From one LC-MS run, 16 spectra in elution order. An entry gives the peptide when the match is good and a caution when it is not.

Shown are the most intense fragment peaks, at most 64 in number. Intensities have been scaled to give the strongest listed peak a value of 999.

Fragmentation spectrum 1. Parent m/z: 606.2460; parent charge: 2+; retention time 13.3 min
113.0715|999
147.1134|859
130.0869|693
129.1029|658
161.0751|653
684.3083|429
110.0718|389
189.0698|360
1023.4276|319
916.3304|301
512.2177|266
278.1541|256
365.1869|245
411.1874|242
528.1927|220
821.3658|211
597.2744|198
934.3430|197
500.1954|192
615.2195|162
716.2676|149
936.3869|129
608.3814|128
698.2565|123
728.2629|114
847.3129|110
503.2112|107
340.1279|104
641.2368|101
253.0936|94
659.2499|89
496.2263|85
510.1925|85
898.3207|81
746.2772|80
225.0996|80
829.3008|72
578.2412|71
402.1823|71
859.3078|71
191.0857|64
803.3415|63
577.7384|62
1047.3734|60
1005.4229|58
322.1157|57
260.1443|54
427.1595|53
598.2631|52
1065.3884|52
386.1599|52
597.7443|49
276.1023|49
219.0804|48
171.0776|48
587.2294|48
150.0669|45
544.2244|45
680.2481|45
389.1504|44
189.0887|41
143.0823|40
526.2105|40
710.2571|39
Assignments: 110.0718 [imm H] | 129.1029 [y1-18] | 130.0869 [y1-17] | 147.1134 [y1] | 161.0751 [a2] | 171.0776 [int ST-18] | 189.0698 [b2] | 189.0887 [int ST] | 191.0857 [int MS-28] | 219.0804 [int MS] | 225.0996 [int HS] | 253.0936 [int DH] | 260.1443 [y2-18] | 276.1023 [b3] | 278.1541 [y2] | 322.1157 [int SDH-18] | 340.1279 [int SDH] | 365.1869 [y3] | 402.1823 [y7-18^2] | 411.1874 [y7^2] | 427.1595 [int SDHS] | 496.2263 [y4] | 500.1954 [a5] | 503.2112 [y9-18^2] | 512.2177 [y9^2] | 528.1927 [b5] | 577.7384 [y10^2] | 578.2412 [y10^2 13C] | 587.2294 [a6] | 597.2744 [y5] | 615.2195 [b6] | 684.3083 [y6] | 698.2565 [b7-18] | 716.2676 [b7] | 821.3658 [y7] | 829.3008 [b8-18] | 847.3129 [b8] | 916.3304 [b9-18] | 934.3430 [b9] | 936.3869 [y8] | 1005.4229 [y9-18] | 1023.4276 [y9] | 1047.3734 [b10-18] | 1065.3884 [b10]
Peptide: GMSDHSTMSMK (confidence 0.99)
Elemental formula: C46H78N14O18S3; Share of listed intensity explained: 79%

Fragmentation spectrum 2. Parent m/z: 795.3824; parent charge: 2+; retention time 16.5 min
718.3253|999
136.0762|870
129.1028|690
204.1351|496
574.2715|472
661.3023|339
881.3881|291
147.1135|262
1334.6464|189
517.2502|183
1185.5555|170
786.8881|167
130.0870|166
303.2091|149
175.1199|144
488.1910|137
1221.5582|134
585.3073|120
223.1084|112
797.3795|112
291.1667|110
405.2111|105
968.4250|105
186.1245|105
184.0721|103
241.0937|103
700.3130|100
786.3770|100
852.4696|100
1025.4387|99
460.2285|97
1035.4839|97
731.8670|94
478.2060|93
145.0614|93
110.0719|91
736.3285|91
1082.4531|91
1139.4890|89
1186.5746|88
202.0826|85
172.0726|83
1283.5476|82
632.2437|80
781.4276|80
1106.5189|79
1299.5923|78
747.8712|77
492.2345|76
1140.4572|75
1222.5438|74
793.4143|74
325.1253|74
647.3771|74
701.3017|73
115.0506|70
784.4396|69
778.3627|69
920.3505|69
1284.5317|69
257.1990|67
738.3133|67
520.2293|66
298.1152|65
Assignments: 129.1028 [y1-18] | 130.0870 [y1-17] | 147.1135 [y1] | 186.1245 [y2-18] | 204.1351 [y2] | 291.1667 [y3] | 405.2111 [y4] | 520.2293 [y5] | 585.3073 [b5] | 738.3133 [y7] | 781.4276 [b7] | 786.3770 [precursor-18^2] | 852.4696 [b8] | 1185.5555 [b11] | 1299.5923 [b12]
Peptide: IGREEPVASMDNSGK (confidence 0.99)
Elemental formula: C64H108N20O25S; Share of listed intensity explained: 27%
Looks chimeric with: KKLDATAEELSEEK/2 at m/z 795.91, with 257.1990 [b2] | 492.2345 [y4] | 1035.4839 [y9] | 1106.5189 [y10] | 1221.5582 [y11] | 1334.6464 [y12]

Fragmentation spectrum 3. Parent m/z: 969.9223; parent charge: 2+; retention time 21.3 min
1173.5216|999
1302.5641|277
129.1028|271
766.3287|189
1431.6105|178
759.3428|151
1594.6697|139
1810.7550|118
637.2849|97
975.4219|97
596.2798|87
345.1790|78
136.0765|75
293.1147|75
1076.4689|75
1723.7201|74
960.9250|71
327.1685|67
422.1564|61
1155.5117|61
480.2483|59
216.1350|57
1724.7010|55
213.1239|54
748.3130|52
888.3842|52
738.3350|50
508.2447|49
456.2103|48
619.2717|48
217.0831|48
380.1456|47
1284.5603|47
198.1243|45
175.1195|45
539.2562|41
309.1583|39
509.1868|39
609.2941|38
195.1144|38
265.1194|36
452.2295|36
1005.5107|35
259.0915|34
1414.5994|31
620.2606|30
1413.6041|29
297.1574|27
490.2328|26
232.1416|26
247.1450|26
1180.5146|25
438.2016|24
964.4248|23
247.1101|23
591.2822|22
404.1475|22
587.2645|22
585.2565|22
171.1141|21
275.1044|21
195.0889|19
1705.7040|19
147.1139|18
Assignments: 136.0765 [imm Y] | 175.1195 [y1] | 198.1243 [b2-18] | 216.1350 [b2] | 217.0831 [int SE] | 232.1416 [y2] | 259.0915 [int EE] | 265.1194 [int EY-28] | 275.1044 [int EY-18] | 293.1147 [int EY] | 327.1685 [b3-18] | 345.1790 [b3] | 380.1456 [int SEY] | 404.1475 [int EYE-18] | 422.1564 [int EYE] | 452.2295 [y4] | 480.2483 [a4] | 490.2328 [b4-18] | 508.2447 [b4] | 509.1868 [int SEYE] | 539.2562 [y5] | 587.2645 [y11^2] | 596.2798 [y6] | 609.2941 [a5] | 619.2717 [b5-18] | 620.2606 [b5-17] | 637.2849 [b5] | 738.3350 [a6] | 748.3130 [b6-18] | 759.3428 [y7] | 766.3287 [b6] | 888.3842 [y8] | 960.9250 [precursor-18^2] | 964.4248 [b8] | 975.4219 [y9] | 1076.4689 [y10] | 1155.5117 [y11-18] | 1173.5216 [y11] | 1180.5146 [b10] | 1284.5603 [y12-18] | 1302.5641 [y12] | 1413.6041 [y13-18] | 1414.5994 [y13-18 13C] | 1431.6105 [y13] | 1594.6697 [y14] | 1705.7040 [y15-18] | 1723.7201 [y15] | 1810.7550 [y16]
Peptide: KSEYEEPTSEYGSGYGR (confidence 0.99)
Elemental formula: C83H119N21O33; Share of listed intensity explained: 85%

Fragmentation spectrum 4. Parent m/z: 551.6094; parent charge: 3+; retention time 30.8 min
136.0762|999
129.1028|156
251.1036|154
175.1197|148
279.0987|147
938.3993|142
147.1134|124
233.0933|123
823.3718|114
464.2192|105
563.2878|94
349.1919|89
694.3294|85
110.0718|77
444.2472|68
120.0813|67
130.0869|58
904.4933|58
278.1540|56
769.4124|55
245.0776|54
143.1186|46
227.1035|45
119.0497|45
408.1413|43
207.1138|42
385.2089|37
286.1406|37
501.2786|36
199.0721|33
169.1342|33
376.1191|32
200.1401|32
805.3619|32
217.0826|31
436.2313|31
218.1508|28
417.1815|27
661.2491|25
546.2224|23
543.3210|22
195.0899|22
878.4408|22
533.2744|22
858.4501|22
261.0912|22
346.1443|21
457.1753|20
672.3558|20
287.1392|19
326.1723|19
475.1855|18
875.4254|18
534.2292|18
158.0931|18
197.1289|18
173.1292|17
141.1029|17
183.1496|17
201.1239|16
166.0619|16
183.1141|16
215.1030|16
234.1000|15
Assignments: 110.0718 [imm H] | 120.0813 [imm F] | 158.0931 [y1-17] | 175.1197 [y1]
Peptide: IHFHDFMLNVHSR (confidence 0.60); or anything else (confidence 0.40)
Looks chimeric with: YDEMVDAMK/2 at m/z 551.23, with 147.1134 [y1] | 278.1540 [y2] | 279.0987 [b2] | 349.1919 [y3] | 408.1413 [b3] | 464.2192 [y4] | 563.2878 [y5] | 694.3294 [y6] | 823.3718 [y7] | 938.3993 [y8]

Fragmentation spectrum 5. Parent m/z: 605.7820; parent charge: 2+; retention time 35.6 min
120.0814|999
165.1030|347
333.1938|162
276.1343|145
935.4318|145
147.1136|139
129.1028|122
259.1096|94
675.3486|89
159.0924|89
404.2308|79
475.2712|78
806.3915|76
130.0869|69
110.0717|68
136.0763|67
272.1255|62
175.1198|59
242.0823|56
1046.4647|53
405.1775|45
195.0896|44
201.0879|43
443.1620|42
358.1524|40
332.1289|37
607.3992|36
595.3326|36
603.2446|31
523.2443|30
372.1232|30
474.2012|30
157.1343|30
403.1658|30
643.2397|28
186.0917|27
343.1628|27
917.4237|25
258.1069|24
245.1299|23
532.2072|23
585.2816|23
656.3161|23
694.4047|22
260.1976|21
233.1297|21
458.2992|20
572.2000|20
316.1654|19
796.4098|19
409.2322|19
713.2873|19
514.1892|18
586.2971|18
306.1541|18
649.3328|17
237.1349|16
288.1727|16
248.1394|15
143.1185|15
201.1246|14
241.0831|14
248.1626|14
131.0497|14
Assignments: 120.0814 [imm F] | 129.1028 [y1-18] | 130.0869 [y1-17] | 147.1136 [y1] | 159.0924 [imm W] | 201.0879 [int AE] | 248.1394 [a2] | 258.1069 [int QE] | 259.1096 [b2-17] | 272.1255 [int AEA] | 276.1343 [b2] | 316.1654 [y2-17] | 332.1289 [int EMA] | 333.1938 [y2] | 343.1628 [int AEAA] | 403.1658 [int MAEA] | 404.2308 [y3] | 405.1775 [b3] | 475.2712 [y4] | 523.2443 [y9-18^2] | 586.2971 [y5-18] | 675.3486 [y6] | 806.3915 [y7] | 917.4237 [y8-18] | 935.4318 [y8] | 1046.4647 [y9-17]
Peptide: FQEMAEAAWK (confidence 0.99)
Elemental formula: C55H79N13O16S; Share of listed intensity explained: 66%

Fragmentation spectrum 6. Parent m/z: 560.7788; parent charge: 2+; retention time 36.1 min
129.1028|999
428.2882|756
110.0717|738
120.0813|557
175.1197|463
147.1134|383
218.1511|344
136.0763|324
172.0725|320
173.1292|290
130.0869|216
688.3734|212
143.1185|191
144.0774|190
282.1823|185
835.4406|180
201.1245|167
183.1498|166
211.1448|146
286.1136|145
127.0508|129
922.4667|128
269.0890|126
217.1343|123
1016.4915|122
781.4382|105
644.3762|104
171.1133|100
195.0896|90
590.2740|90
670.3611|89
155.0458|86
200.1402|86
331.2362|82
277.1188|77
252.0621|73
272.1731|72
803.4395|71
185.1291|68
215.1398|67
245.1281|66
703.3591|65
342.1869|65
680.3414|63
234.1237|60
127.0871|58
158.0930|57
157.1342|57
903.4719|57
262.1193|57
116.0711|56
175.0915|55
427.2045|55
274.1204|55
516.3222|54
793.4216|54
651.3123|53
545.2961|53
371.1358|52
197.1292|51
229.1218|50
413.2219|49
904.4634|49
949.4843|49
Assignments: 120.0813 [imm F] | 129.1028 [y1-18] | 130.0869 [y1-17] | 144.0774 [a2] | 147.1134 [y1] | 155.0458 [b2-17] | 172.0725 [b2] | 200.1402 [y2-18] | 201.1245 [y2-17] | 218.1511 [y2] | 269.0890 [b3-17] | 282.1823 [int PLA] | 286.1136 [b3] | 331.2362 [y3] | 342.1869 [int MPL] | 413.2219 [int MPLA] | 428.2882 [y4] | 670.3611 [y6-18] | 688.3734 [y6] | 835.4406 [y7] | 949.4843 [y8]
Peptide: NGNFEMPLAK (confidence 0.99)
Elemental formula: C49H77N13O15S; Share of listed intensity explained: 52%

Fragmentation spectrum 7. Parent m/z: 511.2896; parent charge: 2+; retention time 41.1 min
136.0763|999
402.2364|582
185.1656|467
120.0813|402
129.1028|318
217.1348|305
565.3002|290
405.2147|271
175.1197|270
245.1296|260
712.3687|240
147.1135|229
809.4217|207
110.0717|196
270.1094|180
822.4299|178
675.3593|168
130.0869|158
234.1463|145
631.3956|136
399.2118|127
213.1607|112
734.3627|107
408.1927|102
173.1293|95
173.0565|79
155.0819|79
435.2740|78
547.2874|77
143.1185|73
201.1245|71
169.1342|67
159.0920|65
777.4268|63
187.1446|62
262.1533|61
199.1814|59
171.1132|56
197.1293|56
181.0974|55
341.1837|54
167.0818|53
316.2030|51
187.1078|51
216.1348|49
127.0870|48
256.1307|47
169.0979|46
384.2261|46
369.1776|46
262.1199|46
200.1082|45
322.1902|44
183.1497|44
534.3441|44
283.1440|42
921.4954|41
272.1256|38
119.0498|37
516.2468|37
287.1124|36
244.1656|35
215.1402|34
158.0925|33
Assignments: 120.0813 [imm F] | 129.1028 [y1-18] | 130.0869 [y1-17] | 136.0763 [imm Y] | 147.1135 [y1] | 169.0979 [int PA] | 185.1656 [a2] | 213.1607 [b2] | 216.1348 [y2-18] | 217.1348 [int PF-28] | 234.1463 [y2] | 245.1296 [int PF] | 256.1307 [int PAS] | 384.2261 [y4-18] | 402.2364 [y4] | 405.2147 [y7^2] | 408.1927 [int PFY] | 547.2874 [y5-18] | 565.3002 [y5] | 712.3687 [y6] | 809.4217 [y7]
Peptide: VLPFYPASK (confidence 0.99)
Elemental formula: C51H76N10O12; Share of listed intensity explained: 62%

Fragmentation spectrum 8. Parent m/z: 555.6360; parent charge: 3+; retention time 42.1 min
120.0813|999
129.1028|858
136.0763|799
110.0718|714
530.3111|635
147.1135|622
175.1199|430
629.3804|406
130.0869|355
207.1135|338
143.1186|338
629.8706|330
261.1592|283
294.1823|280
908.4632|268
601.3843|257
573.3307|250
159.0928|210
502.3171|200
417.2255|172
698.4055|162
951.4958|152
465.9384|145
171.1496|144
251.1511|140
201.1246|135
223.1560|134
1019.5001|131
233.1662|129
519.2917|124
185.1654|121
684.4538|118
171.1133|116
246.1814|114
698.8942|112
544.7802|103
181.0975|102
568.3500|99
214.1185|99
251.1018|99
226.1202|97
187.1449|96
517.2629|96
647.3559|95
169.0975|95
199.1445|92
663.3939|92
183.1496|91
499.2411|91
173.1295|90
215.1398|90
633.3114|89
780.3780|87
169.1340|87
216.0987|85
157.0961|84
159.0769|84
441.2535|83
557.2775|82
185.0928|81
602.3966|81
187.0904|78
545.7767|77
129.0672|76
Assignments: 120.0813 [imm F] | 129.1028 [y1-18] | 130.0869 [y1-17] | 136.0763 [imm Y] | 147.1135 [y1] | 159.0928 [imm W] | 246.1814 [y2] | 417.2255 [b3] | 502.3171 [a4] | 519.2917 [y4] | 530.3111 [b4] | 601.3843 [a5] | 629.3804 [b5] | 647.3559 [y5] | 908.4632 [y8] | 1019.5001 [y9-17]
Peptide: RPYLVQGGFQSWVK (confidence 0.99)
Elemental formula: C79H117N21O19; Share of listed intensity explained: 47%

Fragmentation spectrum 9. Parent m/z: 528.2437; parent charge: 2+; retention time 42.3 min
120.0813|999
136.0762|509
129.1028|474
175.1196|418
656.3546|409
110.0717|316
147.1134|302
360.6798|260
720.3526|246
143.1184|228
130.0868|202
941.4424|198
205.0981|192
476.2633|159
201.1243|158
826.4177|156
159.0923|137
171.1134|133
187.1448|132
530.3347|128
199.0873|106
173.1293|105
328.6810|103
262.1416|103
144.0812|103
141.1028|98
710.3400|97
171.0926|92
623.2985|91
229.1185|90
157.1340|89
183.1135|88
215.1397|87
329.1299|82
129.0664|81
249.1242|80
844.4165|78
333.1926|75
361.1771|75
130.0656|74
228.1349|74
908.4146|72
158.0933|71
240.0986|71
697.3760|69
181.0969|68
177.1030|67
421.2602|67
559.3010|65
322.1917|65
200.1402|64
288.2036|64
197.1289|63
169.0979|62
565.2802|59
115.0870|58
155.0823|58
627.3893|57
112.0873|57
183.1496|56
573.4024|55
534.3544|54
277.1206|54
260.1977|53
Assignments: 112.0873 [imm R-17] | 120.0813 [imm F] | 158.0933 [y1-17] | 175.1196 [y1] | 177.1030 [a2] | 205.0981 [b2] | 322.1917 [y2] | 328.6810 [y6-64^2] | 360.6798 [y6^2] | 476.2633 [y4] | 559.3010 [y5-64] | 623.2985 [y5] | 656.3546 [y6-64] | 720.3526 [y6] | 844.4165 [y8-64] | 908.4146 [y8]
Peptide: FGMPM(ox)GPFR (confidence 0.99)
Elemental formula: C48H70N12O11S2; Share of listed intensity explained: 37%

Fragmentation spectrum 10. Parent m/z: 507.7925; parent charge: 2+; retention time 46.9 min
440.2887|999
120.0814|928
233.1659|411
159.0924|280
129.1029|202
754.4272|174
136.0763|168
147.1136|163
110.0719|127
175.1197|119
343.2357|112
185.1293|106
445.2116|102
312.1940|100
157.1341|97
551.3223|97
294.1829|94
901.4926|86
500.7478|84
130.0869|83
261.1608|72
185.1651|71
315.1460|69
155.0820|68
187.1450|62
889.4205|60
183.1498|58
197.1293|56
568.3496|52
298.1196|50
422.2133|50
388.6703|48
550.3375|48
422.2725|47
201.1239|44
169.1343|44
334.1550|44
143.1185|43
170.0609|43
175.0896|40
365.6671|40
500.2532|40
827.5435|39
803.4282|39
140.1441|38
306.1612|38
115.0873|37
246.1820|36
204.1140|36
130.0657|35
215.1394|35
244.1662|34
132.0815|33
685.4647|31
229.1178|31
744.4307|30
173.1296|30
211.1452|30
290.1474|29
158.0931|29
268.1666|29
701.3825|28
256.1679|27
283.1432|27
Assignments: 120.0814 [imm F] | 129.1029 [y1-18] | 130.0869 [y1-17] | 147.1136 [y1] | 159.0924 [imm W] | 169.1343 [int PV-28] | 197.1293 [int PV] | 233.1659 [a2] | 246.1820 [y2] | 261.1608 [b2] | 294.1829 [int PPV] | 306.1612 [int FW-28] | 315.1460 [int WQ] | 334.1550 [int FW] | 343.2357 [y3] | 440.2887 [y4] | 551.3223 [y5-17] | 568.3496 [y5] | 754.4272 [y6] | 901.4926 [y7]
Peptide: LFWQPPVK (confidence 0.99)
Elemental formula: C52H75N11O10; Share of listed intensity explained: 63%

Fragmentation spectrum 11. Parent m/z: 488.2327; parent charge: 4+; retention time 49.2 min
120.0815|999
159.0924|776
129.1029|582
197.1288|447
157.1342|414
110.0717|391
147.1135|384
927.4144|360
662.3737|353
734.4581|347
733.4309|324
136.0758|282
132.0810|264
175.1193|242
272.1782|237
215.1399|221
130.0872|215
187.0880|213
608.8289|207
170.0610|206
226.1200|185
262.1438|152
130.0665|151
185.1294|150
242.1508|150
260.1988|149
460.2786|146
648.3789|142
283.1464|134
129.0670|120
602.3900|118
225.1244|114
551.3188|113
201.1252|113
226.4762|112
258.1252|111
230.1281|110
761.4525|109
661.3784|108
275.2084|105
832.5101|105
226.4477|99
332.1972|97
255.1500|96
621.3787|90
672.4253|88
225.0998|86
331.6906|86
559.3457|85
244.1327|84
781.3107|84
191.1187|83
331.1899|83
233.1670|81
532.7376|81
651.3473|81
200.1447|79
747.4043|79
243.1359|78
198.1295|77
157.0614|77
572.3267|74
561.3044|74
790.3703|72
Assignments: 110.0717 [imm H] | 129.1029 [y1-18] | 130.0872 [y1-17] | 147.1135 [y1] | 157.1342 [a2] | 159.0924 [imm W] | 185.1294 [b2] | 244.1327 [y2-18] | 262.1438 [y2] | 532.7376 [y8^2] | 781.3107 [int PNMHWD] | 790.3703 [y12^2] | 927.4144 [y7]
Peptide: LAWIEWSHPNMHWDK (confidence 0.90)
Elemental formula: C92H124N24O22S; Share of listed intensity explained: 31%

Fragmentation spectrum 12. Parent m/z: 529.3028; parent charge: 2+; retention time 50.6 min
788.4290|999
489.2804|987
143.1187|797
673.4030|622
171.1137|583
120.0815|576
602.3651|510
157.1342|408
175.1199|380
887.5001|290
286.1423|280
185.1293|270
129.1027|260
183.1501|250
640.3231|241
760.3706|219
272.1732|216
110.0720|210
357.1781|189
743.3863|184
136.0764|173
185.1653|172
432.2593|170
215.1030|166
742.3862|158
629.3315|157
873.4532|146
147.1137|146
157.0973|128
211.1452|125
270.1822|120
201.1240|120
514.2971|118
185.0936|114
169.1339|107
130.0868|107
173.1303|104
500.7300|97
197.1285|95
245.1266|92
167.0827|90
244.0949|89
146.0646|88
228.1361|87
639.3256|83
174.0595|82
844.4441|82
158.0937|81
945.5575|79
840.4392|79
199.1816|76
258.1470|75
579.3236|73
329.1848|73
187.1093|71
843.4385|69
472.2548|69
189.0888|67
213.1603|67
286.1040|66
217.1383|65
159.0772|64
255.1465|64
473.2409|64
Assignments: 143.1187 [a2] | 157.1342 [int AI-28] | 158.0937 [y1-17] | 171.1137 [b2] | 173.1303 [int LS-28] | 175.1199 [y1] | 185.1293 [int AI] | 185.1653 [int LV-28] | 187.1093 [int VD-28] | 201.1240 [int LS] | 213.1603 [int LV] | 215.1030 [int VD] | 228.1361 [int IGG] | 245.1266 [y2-17] | 258.1470 [int GLS] | 270.1822 [b3] | 286.1423 [int VDA] | 357.1781 [int DAIG] | 432.2593 [y4] | 472.2548 [y5-17] | 489.2804 [y5] | 602.3651 [y6] | 673.4030 [y7] | 788.4290 [y8] | 887.5001 [y9]
Peptide: GLVDAIGGLSR (confidence 0.99)
Elemental formula: C45H80N14O15; Share of listed intensity explained: 60%

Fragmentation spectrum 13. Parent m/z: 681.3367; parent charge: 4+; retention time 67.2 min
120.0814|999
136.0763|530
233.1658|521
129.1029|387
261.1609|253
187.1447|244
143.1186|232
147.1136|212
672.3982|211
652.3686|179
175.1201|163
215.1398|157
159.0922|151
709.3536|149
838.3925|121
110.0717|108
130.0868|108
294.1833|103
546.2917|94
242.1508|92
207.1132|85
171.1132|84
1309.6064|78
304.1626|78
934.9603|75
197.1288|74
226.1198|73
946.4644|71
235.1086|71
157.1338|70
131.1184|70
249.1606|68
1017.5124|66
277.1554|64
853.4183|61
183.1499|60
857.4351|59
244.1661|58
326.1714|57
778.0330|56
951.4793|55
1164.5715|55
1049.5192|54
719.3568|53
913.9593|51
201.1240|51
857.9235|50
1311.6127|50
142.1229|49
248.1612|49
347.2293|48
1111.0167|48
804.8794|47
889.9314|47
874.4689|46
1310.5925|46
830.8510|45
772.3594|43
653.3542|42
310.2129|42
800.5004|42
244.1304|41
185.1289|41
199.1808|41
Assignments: 110.0717 [imm H] | 120.0814 [imm F] | 129.1029 [y1-18] | 130.0868 [y1-17] | 147.1136 [y1] | 233.1658 [a2] | 248.1612 [y2] | 261.1609 [b2] | 326.1714 [int DPL] | 347.2293 [y3] | 672.3982 [y6] | 853.4183 [y14^2] | 1017.5124 [b9] | 1049.5192 [y9] | 1111.0167 [y19^2]
Peptide: LFIQTIDADHEDKFDFDPLDVTK (confidence 0.90)
Elemental formula: C124H184N28O41; Share of listed intensity explained: 42%

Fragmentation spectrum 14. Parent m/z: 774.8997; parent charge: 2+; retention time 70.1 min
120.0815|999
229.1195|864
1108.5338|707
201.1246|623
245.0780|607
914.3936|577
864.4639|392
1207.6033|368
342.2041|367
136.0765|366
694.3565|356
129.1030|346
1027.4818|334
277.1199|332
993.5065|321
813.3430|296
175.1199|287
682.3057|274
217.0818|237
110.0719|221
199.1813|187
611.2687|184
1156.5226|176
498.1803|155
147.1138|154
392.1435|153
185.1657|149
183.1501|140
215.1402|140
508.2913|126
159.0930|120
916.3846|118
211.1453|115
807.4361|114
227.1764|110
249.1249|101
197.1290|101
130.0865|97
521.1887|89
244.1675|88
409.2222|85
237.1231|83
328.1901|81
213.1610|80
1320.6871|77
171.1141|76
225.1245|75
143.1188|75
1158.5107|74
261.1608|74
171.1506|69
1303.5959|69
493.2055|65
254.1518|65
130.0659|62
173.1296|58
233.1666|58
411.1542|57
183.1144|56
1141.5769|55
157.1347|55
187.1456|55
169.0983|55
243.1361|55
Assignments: 120.0815 [imm F] | 143.1188 [int GL-28] | 171.1141 [int GL] | 175.1199 [y1] | 185.1657 [int LV-28] | 199.1813 [int LL-28] | 201.1246 [a2] | 213.1610 [int LV] | 217.0818 [int DE-28] | 227.1764 [int LL] | 229.1195 [b2] | 245.0780 [int DE] | 328.1901 [int LVD] | 342.2041 [b3] | 409.2222 [y3] | 508.2913 [y4] | 694.3565 [y6] | 807.4361 [y7] | 864.4639 [y8] | 993.5065 [y9] | 1108.5338 [y10] | 1207.6033 [y11] | 1320.6871 [y12]
Peptide: DLLVDEGLGEVSFR (confidence 0.99)
Elemental formula: C68H109N17O24; Share of listed intensity explained: 56%

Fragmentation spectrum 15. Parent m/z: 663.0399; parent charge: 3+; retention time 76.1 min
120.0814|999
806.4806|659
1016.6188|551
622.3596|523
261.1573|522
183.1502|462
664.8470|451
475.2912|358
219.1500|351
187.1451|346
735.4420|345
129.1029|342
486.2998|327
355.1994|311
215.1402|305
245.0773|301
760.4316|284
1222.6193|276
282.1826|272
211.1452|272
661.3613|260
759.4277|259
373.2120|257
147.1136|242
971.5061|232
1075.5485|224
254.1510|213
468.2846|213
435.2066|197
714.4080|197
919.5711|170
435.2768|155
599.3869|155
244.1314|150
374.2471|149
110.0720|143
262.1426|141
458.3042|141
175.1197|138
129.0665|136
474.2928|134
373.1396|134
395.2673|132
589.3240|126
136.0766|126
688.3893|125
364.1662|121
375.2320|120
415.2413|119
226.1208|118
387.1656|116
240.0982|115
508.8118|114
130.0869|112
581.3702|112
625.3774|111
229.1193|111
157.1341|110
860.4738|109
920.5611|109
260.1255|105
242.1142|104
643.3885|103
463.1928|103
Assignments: 120.0814 [imm F] | 129.1029 [y1-18] | 130.0869 [y1-17] | 147.1136 [y1] | 183.1502 [int PL-28] | 187.1451 [a2] | 211.1452 [int PL] | 215.1402 [b2] | 226.1208 [int QP] | 229.1193 [int ID] | 242.1142 [int TGT-18] | 244.1314 [y2-17] | 245.0773 [int DE] | 254.1510 [b3-18] | 260.1255 [int TGT] | 261.1573 [y2] | 282.1826 [int PLA] | 355.1994 [b4-18] | 373.1396 [int DEQ] | 373.2120 [b4] | 374.2471 [y3] | 395.2673 [int PLAI] | 468.2846 [b5-18] | 475.2912 [y4] | 486.2998 [b5] | 508.8118 [y9^2] | 581.3702 [b6-18] | 599.3869 [b6] | 622.3596 [y5] | 643.3885 [int PLAIFT] | 714.4080 [b7] | 735.4420 [y6] | 806.4806 [y7] | 919.5711 [y8] | 971.5061 [b9] | 1016.6188 [y9]
Peptide: ITGTLIDEQPLAIFTINK (confidence 0.70); or ITGTLIDEQPIAIFTINK (confidence 0.30)

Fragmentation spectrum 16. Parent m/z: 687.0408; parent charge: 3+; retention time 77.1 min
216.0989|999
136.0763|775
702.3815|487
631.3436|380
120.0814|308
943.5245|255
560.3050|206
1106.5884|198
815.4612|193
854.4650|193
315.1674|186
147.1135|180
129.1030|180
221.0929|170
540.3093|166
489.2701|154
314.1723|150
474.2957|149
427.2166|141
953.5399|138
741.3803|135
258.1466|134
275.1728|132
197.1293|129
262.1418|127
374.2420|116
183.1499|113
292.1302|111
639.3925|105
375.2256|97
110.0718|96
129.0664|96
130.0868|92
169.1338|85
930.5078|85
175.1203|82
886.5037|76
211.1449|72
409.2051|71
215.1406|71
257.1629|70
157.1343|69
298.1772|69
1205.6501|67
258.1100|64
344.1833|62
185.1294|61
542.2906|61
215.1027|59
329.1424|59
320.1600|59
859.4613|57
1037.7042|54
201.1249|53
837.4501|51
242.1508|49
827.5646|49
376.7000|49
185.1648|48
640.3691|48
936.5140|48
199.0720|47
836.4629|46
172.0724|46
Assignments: 129.0664 [int GA] | 129.1030 [y1-18] | 130.0868 [y1-17] | 136.0763 [imm Y] | 147.1135 [y1] | 157.1343 [int AL-28] | 169.1338 [int VP-28] | 185.1294 [int AL] | 197.1293 [int VP] | 199.0720 [b2-17] | 201.1249 [int VT] | 215.1027 [int DV] | 216.0989 [b2] | 221.0929 [int YG] | 242.1508 [int GAL] | 257.1629 [y2-18] | 258.1100 [int AAD] | 258.1466 [y2-17] | 275.1728 [y2] | 292.1302 [int YGA] | 298.1772 [int PVT] | 315.1674 [b3] | 320.1600 [int VYG] | 344.1833 [int TEL] | 374.2420 [y3] | 489.2701 [y4] | 542.2906 [y5-18] | 560.3050 [y5] | 631.3436 [y6] | 702.3815 [y7] | 741.3803 [b7] | 815.4612 [y8] | 836.4629 [b8-18] | 854.4650 [b8] | 886.5037 [y9] | 936.5140 [b9-17] | 943.5245 [y10] | 953.5399 [b9] | 1106.5884 [y11] | 1205.6501 [y12]
Peptide: TNVPVTELVYGALAAADVQK (confidence 0.99)
Elemental formula: C92H151N23O30; Share of listed intensity explained: 74%

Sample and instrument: Digest: trypsin. The data were collected using HCD fragmentation.